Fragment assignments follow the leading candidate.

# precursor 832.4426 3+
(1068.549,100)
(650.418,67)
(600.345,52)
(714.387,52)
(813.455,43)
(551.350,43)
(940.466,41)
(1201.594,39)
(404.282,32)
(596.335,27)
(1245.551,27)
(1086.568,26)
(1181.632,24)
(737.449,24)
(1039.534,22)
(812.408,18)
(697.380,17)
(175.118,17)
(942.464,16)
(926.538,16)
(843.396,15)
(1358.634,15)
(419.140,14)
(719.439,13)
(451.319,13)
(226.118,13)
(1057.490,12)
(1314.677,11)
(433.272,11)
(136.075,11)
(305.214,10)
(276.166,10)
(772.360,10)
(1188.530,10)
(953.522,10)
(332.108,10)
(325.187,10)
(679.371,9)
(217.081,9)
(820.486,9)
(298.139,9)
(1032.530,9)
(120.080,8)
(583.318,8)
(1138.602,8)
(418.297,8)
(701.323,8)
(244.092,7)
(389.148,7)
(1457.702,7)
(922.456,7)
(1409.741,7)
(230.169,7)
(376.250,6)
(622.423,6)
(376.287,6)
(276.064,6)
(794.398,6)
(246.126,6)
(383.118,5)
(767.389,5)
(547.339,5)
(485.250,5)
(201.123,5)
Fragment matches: F immonium 120.080, y1 175.118, internal-VT 201.123, internal-TD 217.081, internal-PQ 226.118, internal-DC(cam) 276.064, y2 276.166, whole tag 305.214, internal-PQV 325.187, internal-TDD 332.108, a1 376.287, internal-LDC(cam) 389.148, b1 404.282, internal-STDD 419.140, b2 551.350, y5-NH3 583.318, y5 600.345, a3 622.423, b3 650.418, y6 714.387, b4-H2O 719.439, b4 737.449, y7 813.455, b5-H2O 820.486, y8 926.538, b6 953.522, b7 1068.549, y9 1086.568, b8 1181.632, y10 1201.594, y11 1314.677, b10 1409.741
Ranked matches:
* (tmtpro)-VFVSTDDLLDC(cam)LVNPQVTR (confidence 0.99)
Mods: a TMTpro tag on the N-terminus and carbamidomethylation on C11
Theoretical neutral mass: 2494.3062 Da
Intensity explained: 65%
Bonds covered: 15 of 18
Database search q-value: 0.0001
Organism: Mus musculus
Stretches of unproven order: T5-D6, P15-V17
Likely interfering peptide: (tmtpro)-AGYTDQVVIGMDVAASEFYR [z=3] - b2 433.272, y3 485.250, b3 596.335, b4 697.380, y5 701.323, y6 772.360, b5 812.408, y7 843.396, b6 940.466, y8 942.464, b7 1039.534, y9 1057.490, b8 1138.602, y10 1188.530, y11 1245.551, y12 1358.634, y13 1457.702

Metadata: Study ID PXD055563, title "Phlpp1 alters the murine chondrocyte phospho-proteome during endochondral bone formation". Sample origin: Mus musculus. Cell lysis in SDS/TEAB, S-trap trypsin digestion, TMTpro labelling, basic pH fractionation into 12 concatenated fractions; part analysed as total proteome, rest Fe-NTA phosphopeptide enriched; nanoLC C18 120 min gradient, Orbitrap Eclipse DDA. The peptides result from digestion with trypsin.